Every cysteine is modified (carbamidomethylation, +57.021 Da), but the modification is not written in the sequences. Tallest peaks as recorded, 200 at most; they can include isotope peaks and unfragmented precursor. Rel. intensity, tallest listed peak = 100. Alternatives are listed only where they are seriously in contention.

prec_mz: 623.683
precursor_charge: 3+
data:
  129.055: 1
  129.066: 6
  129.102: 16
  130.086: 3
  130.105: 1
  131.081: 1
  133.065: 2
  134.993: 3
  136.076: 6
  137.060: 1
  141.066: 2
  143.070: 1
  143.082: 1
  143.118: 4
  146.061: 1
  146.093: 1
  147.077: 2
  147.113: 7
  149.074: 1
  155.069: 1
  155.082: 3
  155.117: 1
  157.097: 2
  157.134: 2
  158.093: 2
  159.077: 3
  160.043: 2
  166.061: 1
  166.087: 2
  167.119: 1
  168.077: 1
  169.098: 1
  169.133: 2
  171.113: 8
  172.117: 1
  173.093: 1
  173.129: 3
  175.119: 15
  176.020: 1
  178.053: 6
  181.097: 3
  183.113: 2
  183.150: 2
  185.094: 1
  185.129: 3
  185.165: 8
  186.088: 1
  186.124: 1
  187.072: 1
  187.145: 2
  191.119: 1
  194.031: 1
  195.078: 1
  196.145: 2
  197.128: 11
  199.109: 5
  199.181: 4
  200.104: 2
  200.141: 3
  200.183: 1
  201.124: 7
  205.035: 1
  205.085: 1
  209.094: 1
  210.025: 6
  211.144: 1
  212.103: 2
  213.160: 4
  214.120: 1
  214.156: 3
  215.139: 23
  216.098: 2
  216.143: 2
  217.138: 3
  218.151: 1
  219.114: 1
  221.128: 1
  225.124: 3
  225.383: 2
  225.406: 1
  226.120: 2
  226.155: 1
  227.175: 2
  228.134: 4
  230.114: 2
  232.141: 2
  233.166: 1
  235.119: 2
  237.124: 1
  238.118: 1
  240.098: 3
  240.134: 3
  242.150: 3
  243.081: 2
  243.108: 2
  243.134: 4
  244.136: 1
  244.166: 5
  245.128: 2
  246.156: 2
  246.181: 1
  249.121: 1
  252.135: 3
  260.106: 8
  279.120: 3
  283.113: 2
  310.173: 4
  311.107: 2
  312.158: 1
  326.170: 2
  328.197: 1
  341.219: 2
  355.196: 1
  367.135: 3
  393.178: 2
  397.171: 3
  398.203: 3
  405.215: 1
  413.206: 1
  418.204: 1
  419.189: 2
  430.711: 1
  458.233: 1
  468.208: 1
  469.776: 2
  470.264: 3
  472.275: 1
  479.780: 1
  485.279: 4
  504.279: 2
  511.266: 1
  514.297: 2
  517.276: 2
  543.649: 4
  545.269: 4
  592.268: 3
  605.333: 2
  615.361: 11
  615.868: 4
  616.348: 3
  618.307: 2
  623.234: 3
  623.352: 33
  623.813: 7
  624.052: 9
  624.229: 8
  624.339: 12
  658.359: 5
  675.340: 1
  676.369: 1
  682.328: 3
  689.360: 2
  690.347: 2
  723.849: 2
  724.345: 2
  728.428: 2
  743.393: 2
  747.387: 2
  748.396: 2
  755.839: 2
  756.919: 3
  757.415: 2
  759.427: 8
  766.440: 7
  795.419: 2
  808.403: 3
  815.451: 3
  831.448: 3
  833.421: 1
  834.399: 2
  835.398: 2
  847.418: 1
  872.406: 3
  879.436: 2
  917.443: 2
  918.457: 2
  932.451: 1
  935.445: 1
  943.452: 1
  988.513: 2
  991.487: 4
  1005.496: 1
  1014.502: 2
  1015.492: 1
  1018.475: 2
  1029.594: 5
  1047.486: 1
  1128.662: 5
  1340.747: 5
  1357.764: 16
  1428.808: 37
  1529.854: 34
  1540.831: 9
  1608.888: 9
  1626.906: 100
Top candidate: ELPTAQTVAAKPSPFRR
Probability correct: 0.99
Competing matches: none
Modifications: none; Chemical formula: C83H137N25O24; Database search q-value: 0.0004; Taxon: Saccharomyces cerevisiae; Measured neutral mass: 1868.027 Da; Stretches of unproven order: E1-L2, A10-K11, P12-R16
Assignments: 1626.906 y15, 1428.808 y13, 1529.854 y14, 215.139 a2, 1357.764 y12, 175.119 y1, 615.361 y11++, 1608.888 y15-H2O, 759.427 y6, 171.113 internal-VA, 201.124 internal-TV, 1128.662 y10, 1029.594 y9, 1340.747 y12-NH3, 199.109 internal-PT, 143.118 internal-VA-CO, 243.134 b2, 615.868 y11++ isotope, 173.129 internal-TV-CO, 181.097 internal-PT-H2O, 398.203 internal-PTAQ, 155.082 internal-TA-H2O, 225.124 b2-H2O, 200.141 internal-AK, 756.919 y14-NH3++, 242.150 internal-VAA, 212.103 internal-QT-H2O, 757.415 y14-NH3++ isotope, 230.114 internal-QT, 183.150 internal-LP-CO, 200.104 internal-AQ, 216.143 a2 isotope, 183.113 internal-TV-H2O, 158.093 y1-NH3, 245.128 internal-PF, 211.144 internal-LP, 244.136 b2 isotope, 172.117 internal-VA isotope, 226.155 internal-KP, 479.780 y8++, 173.093 internal-TA, 143.082 internal-AA

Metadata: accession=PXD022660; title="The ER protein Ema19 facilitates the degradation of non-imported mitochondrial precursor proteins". Species listed for the study: Chlamydomonas reinhardtii and Saccharomyces cerevisiae. Experimental condition: material: cell lysate; medium: full medium with 2% glucose; extract: GFP-Trap co-immunoprecipitation, on-bead tryptic digest. The protease here was trypsin. Instrument for these spectra: Q Exactive HF. Peaks come from MaxQuant's processed lists, in which most multiply charged fragments are given as 1+.